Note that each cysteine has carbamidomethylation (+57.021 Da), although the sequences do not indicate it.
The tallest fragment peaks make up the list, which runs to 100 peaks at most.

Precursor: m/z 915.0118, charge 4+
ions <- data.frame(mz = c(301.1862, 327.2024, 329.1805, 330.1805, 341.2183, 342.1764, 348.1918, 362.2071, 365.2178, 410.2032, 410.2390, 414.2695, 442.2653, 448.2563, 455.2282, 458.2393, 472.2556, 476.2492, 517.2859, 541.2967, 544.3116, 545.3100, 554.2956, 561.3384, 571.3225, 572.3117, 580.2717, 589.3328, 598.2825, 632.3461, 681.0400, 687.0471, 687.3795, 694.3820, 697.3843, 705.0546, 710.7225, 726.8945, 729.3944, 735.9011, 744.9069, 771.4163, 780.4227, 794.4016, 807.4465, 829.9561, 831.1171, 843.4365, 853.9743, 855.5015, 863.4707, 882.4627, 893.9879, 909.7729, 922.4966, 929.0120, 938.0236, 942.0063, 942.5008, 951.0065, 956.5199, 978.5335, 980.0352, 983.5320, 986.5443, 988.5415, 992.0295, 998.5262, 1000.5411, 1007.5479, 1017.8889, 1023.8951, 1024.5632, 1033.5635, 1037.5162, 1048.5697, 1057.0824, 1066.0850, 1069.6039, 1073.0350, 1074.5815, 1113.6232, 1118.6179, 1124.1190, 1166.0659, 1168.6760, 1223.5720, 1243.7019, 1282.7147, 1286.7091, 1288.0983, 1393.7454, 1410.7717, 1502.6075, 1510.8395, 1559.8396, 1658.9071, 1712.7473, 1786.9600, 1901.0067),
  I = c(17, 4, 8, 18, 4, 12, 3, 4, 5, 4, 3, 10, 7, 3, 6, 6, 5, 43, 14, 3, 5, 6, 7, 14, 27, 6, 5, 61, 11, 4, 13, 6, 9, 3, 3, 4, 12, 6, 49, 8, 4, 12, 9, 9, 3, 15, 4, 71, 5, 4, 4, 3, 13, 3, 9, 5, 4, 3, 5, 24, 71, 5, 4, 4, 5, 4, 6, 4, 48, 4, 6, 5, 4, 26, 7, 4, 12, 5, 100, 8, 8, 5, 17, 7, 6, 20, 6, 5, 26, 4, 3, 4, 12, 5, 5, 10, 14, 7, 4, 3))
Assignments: 301.1862: y3 +GPK, 414.2695: y4 +I, 545.3100: y5 +M, 632.3461: y6 +S, 729.3944: y7 +P, 843.4365: y8 +N, 956.5199: y9 +I, 1069.6039: y10 +L, 1168.6760: y11 +V, 1282.7147: y12 +N, 1410.7717: y13 +Q, 348.1918: b3 +FTV, 476.2492: b4 +Q, 589.3328: b5 +I, 998.5262: b9, 853.9743: b16++, 938.0236: b18++ +PA, 988.5415: b19++ +T, 1074.5815: b21++ +TA, 1124.1190: b22++ +V, 1393.7454: y13-NH3, 330.1805: b3-H2O, 458.2393: b4-H2O, 571.3225: b5-H2O, 572.3117: b5-NH3, 1786.9600: b17-NH3, 893.9879: b17-NH3++, 929.0120: b18-H2O++, 980.0352: b19-NH3++, 448.2563: a4, 561.3384: a5, 327.2024: internal NVL, 329.1805: internal TVQ, 341.2183: internal VQI, 342.1764: internal VQN, 365.2178: internal PVPA, 410.2032: internal PPSQ, 442.2653: internal TVQI, 541.2967: internal PATTAV, 598.2825: internal PPSQST
Best hit: FTVQIPPSQSTPVKPVPATTAVQNVLINPSMIGPK [almost certain]
Calculated monoisotopic mass: 3656.0011 Da
Error: +4.6 ppm
Source protein: Transcription initiation factor TFIID subunit 9B (TAF9B, Q9HBM6)
Neutral mass: 3656.018 Da

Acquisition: In terms of species, the sample is from Homo sapiens. Recorded for this sample: strain: HEK293T; material: cells. Proteins were subjected to digestion with trypsin. MS2 fragmentation method: HCD.